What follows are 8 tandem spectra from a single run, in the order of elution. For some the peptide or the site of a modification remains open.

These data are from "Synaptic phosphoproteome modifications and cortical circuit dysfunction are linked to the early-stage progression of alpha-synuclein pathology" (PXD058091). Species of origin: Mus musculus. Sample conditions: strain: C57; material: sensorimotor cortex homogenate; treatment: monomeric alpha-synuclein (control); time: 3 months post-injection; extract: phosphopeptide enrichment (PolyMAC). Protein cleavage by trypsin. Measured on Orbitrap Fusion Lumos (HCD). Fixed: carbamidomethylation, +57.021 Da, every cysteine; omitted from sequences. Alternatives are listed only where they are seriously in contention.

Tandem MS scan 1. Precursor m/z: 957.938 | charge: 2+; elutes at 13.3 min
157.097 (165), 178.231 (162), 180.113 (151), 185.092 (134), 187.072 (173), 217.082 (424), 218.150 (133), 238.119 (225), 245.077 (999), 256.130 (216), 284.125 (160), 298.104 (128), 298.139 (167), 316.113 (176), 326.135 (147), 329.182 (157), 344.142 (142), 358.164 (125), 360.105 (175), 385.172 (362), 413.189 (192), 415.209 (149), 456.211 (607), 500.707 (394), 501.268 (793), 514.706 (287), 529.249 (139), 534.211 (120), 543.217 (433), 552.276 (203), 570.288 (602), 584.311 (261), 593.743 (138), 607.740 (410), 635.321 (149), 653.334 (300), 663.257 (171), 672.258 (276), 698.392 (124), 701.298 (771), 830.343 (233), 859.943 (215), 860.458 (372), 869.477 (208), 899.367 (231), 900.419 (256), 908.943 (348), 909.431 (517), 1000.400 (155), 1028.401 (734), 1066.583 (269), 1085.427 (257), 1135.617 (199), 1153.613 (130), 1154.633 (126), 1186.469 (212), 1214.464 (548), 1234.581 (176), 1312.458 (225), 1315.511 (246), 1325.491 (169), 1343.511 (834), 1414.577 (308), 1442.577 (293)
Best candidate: SPAEAKS(ph)PATVKS(ph)PGEAK [0.98]
Peaks accounted for: [(501.27, "y5"), (456.21, "b5"), (570.29, "y6-H3PO4"), (385.17, "b4"), (908.94, "precursor-H3PO4^2+"), (653.33, "b7-H3PO4"), (1066.58, "y11-H3PO4"), (584.31, "b6"), (830.34, "b8-H2O"), (238.12, "b3-H2O"), (256.13, "b3"), (298.14, "internal PAE"), (157.10, "a2"), (284.13, "internal PGE"), (329.18, "y3-H2O"), (185.09, "b2"), (218.15, "y2"), (698.39, "y7-H3PO4")]

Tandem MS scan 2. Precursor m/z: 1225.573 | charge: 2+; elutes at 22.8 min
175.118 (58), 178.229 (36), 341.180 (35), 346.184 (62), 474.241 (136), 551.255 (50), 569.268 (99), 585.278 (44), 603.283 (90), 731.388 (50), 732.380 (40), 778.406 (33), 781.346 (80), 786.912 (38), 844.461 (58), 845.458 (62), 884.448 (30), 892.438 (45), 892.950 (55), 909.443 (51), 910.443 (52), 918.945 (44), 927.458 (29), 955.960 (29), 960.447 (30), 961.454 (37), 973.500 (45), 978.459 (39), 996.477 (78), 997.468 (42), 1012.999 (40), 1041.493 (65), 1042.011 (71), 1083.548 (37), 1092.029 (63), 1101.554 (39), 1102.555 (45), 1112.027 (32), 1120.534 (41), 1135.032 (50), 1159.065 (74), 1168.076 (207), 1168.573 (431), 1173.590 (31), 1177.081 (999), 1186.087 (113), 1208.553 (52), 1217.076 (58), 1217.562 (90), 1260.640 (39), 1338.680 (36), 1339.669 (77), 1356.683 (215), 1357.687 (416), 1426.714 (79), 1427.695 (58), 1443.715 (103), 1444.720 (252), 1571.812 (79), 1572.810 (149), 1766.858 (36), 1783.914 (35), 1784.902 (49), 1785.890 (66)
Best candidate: LGTGGGGS(ph)PDKSPSAQELKEQGNR [0.80]; alternatively LGT(ph)GGGGSPDKSPSAQELKEQGNR [0.15]
Peaks accounted for (first sequence): [(1356.68, "y12"), (1572.81, "y14 isotope"), (474.24, "y4"), (1443.72, "y13"), (569.27, "b8-H3PO4"), (603.28, "y5"), (781.35, "b10-H3PO4"), (1571.81, "y14"), (996.48, "b12-H3PO4"), (1339.67, "y12-NH3"), (845.46, "y7 isotope"), (346.18, "y3"), (844.46, "y7"), (175.12, "y1"), (910.44, "b11-H3PO4 isotope"), (909.44, "b11-H3PO4"), (1102.56, "y9 isotope"), (892.44, "y16^2+"), (973.50, "y8"), (585.28, "y5-H2O"), (1101.55, "y9"), (1083.55, "y9-H2O"), (1766.86, "y16-NH3"), (1338.68, "y12-H2O"), (341.18, "internal PDK")]

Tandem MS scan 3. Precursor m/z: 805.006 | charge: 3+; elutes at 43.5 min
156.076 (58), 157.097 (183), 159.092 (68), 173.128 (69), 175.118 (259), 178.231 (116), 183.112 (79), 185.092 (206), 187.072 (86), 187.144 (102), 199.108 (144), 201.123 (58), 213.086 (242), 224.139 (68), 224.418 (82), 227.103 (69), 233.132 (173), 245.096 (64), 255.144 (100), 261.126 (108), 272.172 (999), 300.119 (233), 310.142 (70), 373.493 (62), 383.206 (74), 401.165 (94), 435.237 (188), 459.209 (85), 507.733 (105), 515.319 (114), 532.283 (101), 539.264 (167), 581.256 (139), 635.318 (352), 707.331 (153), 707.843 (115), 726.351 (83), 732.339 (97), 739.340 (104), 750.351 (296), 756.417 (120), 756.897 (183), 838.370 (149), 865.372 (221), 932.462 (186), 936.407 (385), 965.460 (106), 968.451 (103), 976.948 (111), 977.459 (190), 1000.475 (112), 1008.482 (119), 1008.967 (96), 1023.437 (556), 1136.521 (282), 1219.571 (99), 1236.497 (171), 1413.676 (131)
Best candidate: SPDPERSS(ph)PPM(ox)LSADDAEYPR [0.80]; alternatively SPDPERS(ph)SPPM(ox)LSADDAEYPR [0.15]
Peaks accounted for (first sequence): [(272.17, "y2"), (1023.44, "y9"), (936.41, "y8"), (635.32, "y5"), (750.35, "y6"), (1136.52, "y10"), (175.12, "y1"), (213.09, "internal PD"), (300.12, "b3"), (865.37, "y7"), (185.09, "b2"), (435.24, "y3"), (157.10, "a2"), (233.13, "internal M(ox)L-CO"), (707.33, "y13-CH4SO^2+"), (838.37, "b8-H3PO4"), (199.11, "internal PE-CO"), (261.13, "internal M(ox)L"), (739.34, "y13^2+"), (255.14, "y2-NH3"), (732.34, "y6-H2O"), (187.07, "internal AD"), (183.11, "internal LS-H2O"), (383.21, "internal PER"), (310.14, "internal PDP"), (227.10, "internal PE"), (173.13, "internal LS-CO"), (245.10, "internal PM(ox)"), (201.12, "internal LS")]

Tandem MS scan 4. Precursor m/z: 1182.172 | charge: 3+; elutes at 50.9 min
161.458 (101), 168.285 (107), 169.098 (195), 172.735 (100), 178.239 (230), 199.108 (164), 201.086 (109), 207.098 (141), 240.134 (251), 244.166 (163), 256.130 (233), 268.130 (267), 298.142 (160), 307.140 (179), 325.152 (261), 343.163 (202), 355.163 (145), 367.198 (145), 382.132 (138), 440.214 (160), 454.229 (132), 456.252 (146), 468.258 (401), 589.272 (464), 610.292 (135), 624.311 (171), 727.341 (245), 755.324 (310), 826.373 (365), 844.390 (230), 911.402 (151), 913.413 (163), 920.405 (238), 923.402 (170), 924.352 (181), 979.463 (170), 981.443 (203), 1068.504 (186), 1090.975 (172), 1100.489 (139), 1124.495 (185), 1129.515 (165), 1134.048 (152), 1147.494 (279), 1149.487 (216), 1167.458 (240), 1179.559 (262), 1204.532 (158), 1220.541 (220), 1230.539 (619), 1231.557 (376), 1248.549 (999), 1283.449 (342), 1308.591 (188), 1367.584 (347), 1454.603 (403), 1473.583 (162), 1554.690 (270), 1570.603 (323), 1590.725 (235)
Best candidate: GEGSSSLHASSFTPGTSPTSVSSLDEDSDSS(ph)PSHK [0.80]; alternatively GEGSSSLHASSFTPGTSPTSVSSLDEDSDS(ph)SPSHK [0.10]
Peaks accounted for (first sequence): [(1248.55, "b13"), (1230.54, "b13-H2O"), (468.26, "y4"), (826.37, "b9"), (1283.45, "y11"), (1570.60, "y14"), (755.32, "b8"), (1147.49, "b12"), (727.34, "a8"), (1590.73, "b17"), (256.13, "internal TPG"), (844.39, "b18^2+"), (1149.49, "precursor-H3PO4^3+"), (343.16, "internal PGTS"), (924.35, "y8"), (624.31, "y6-H3PO4"), (913.41, "b10"), (440.21, "internal PGTSP")]

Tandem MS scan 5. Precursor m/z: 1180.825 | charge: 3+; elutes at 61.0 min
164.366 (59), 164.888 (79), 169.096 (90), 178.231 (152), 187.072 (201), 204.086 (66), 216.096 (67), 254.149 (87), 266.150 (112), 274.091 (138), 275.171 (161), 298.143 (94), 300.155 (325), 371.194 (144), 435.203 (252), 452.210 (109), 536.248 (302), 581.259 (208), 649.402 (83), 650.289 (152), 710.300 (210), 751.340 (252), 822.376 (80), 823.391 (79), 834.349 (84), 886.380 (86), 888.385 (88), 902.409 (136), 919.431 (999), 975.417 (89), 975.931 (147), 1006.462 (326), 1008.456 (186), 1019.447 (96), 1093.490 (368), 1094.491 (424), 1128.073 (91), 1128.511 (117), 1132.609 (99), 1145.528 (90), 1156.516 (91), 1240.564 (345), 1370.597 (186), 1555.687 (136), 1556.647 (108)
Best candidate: EGILADCEKETCS(ph)PVSEGEEFSSPATNTCGAK [0.85]; alternatively EGILADCEKET(ph)CSPVSEGEEFSSPATNTCGAK [0.10]; alternatively EGILADCEKETCSPVS(ph)EGEEFSSPATNTCGAK [0.05]
Peaks accounted for (first sequence): [(919.43, "y9"), (1094.49, "y11 isotope"), (1093.49, "y11"), (1240.56, "y12"), (1006.46, "y10"), (300.16, "b3"), (536.25, "y5"), (435.20, "y4"), (751.34, "y7"), (187.07, "b2"), (275.17, "y3"), (650.29, "y6"), (975.93, "y19-NH3^2+"), (902.41, "y9-NH3"), (1555.69, "y15"), (1145.53, "b10"), (169.10, "internal PA"), (888.39, "b8"), (886.38, "y17^2+"), (834.35, "y16-NH3^2+"), (822.38, "y8"), (216.10, "internal TN")]

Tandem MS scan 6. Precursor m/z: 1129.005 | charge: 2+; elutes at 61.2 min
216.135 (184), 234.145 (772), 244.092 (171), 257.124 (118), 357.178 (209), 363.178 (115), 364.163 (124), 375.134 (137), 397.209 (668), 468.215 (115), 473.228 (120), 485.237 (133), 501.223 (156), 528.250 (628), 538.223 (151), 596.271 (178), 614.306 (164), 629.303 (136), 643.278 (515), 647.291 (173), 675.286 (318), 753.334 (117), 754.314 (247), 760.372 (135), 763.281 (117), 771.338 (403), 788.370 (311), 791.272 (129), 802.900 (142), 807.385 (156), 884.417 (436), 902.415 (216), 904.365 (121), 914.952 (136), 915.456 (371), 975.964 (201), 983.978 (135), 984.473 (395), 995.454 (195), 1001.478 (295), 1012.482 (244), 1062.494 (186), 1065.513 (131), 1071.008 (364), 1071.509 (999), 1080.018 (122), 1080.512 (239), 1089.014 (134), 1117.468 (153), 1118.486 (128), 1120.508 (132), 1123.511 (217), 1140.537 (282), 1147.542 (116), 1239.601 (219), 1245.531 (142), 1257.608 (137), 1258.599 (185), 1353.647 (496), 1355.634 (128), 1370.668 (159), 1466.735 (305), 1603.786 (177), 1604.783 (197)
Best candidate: SSSS(ph)PQHLNVQQLQDMYSK [0.50]; alternatively SSS(ph)SPQHLNVQQLQDMYSK [0.25]; alternatively SS(ph)SSPQHLNVQQLQDMYSK [0.15]
Peaks accounted for (first sequence): [(234.15, "y2"), (397.21, "y3"), (528.25, "y4"), (643.28, "y5"), (1353.65, "y11"), (884.42, "y7"), (771.34, "y6"), (1466.74, "y12"), (1140.54, "y9"), (754.31, "y6-NH3"), (1012.48, "y8"), (1080.51, "precursor-H3PO4^2+ isotope"), (1239.60, "y10"), (1123.51, "y9-NH3"), (357.18, "internal LQD"), (1604.78, "y13 isotope"), (995.45, "y8-NH3"), (216.14, "y2-H2O"), (1603.79, "y13"), (244.09, "b3-H2O"), (1117.47, "b10"), (1245.53, "b11"), (375.13, "internal QDM"), (914.95, "y15^2+"), (485.24, "internal QLQD"), (1120.51, "precursor-NH3^2+"), (791.27, "b7"), (1080.02, "precursor-H3PO4^2+"), (904.37, "b8"), (257.12, "internal QQ"), (753.33, "y6-H2O"), (763.28, "a7"), (1147.54, "b11-H3PO4"), (363.18, "internal PQH")]

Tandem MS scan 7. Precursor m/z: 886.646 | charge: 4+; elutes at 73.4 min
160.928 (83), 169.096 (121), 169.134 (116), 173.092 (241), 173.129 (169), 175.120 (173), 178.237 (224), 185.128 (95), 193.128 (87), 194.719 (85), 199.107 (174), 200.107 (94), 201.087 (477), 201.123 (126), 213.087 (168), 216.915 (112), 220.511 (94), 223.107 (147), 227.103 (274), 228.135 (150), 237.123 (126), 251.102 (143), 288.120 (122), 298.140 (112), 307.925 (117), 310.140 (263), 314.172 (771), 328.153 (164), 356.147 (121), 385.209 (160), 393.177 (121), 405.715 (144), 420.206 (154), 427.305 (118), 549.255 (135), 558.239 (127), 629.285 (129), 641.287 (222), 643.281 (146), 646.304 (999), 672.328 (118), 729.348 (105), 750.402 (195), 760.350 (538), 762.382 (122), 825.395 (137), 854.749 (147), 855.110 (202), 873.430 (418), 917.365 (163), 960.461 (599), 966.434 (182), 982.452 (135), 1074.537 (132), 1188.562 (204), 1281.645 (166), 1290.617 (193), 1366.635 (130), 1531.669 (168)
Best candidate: AELAPETTET(ph)PVET(ph)PETVQATDLSLNPEEGSK [0.35]; alternatively AELAPET(ph)TET(ph)PVETPETVQATDLSLNPEEGSK [0.10]; alternatively AELAPETT(ph)ET(ph)PVETPETVQATDLSLNPEEGSK [0.10]; alternatively AELAPET(ph)TETPVET(ph)PETVQATDLSLNPEEGSK [0.05]; alternatively something unlisted [0.40]
Peaks accounted for (first sequence): [(646.30, "y6"), (314.17, "b3"), (960.46, "y9"), (760.35, "y7"), (201.09, "b2"), (873.43, "y8"), (227.10, "internal PE"), (310.14, "internal PET-H2O"), (173.09, "a2"), (1188.56, "y11"), (199.11, "internal PE-CO"), (173.13, "internal TV-CO"), (1531.67, "y27^2+"), (328.15, "internal PET"), (385.21, "b4"), (420.21, "y4"), (228.14, "internal VQ"), (549.26, "y5"), (629.29, "y6-NH3"), (558.24, "internal PETTE"), (201.12, "internal TV"), (288.12, "internal ATD"), (169.10, "internal AP"), (356.15, "internal PEE"), (672.33, "y13-NH3^2+"), (298.14, "internal APE"), (185.13, "internal LA")]

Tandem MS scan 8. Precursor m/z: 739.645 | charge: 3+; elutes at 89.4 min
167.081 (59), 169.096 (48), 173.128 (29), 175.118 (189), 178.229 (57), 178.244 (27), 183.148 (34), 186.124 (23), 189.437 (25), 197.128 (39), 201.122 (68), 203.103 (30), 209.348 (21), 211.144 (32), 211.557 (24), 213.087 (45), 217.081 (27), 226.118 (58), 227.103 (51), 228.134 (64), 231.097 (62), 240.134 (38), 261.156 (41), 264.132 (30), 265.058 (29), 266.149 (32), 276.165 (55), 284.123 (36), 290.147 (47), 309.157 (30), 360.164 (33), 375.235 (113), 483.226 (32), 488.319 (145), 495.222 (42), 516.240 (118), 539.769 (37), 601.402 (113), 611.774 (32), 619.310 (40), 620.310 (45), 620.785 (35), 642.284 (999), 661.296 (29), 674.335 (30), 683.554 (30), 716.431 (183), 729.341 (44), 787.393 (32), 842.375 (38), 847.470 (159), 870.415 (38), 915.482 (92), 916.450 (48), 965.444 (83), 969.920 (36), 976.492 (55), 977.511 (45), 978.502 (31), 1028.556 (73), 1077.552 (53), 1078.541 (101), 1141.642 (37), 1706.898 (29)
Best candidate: (pyro)-QSLNS(ph)PS(ph)PGETEMDLLVTR [0.80]; alternatively (pyro)-QS(ph)LNSPS(ph)PGETEMDLLVTR [0.15]
Peaks accounted for (first sequence): [(175.12, "y1"), (716.43, "y6"), (847.47, "y7"), (488.32, "y4"), (375.24, "y3"), (601.40, "y5"), (276.17, "y2"), (1077.55, "y9"), (495.22, "b5-H3PO4"), (284.12, "internal PGE")]